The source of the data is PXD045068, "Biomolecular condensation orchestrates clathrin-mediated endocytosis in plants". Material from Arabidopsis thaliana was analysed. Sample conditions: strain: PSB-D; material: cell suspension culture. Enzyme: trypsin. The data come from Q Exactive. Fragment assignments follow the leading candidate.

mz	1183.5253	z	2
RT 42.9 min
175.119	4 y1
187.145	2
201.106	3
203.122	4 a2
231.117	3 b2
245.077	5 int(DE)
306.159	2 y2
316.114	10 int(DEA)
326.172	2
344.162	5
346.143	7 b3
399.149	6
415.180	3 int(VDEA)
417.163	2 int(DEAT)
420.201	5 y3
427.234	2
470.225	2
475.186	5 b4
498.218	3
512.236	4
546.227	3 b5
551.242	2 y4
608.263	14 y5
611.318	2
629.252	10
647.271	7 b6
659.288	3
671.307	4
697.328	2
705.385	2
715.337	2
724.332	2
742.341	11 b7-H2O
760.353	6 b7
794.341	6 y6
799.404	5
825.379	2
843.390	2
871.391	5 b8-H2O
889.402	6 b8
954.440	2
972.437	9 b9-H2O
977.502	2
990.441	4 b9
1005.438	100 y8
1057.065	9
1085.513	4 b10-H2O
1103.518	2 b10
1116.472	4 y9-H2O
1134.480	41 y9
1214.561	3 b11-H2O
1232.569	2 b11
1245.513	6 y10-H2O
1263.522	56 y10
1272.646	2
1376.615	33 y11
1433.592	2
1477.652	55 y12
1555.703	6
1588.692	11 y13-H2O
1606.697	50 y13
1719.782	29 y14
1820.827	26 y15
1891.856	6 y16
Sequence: MVDEATLETLEEPNWGMNMR
Confidence: secure
Not ruled out: none in contention
Chemical formula: C99H156N26O35S3; Precursor error: -1.2 ppm; Intensity explained: 87%; Bonds covered: 17 of 19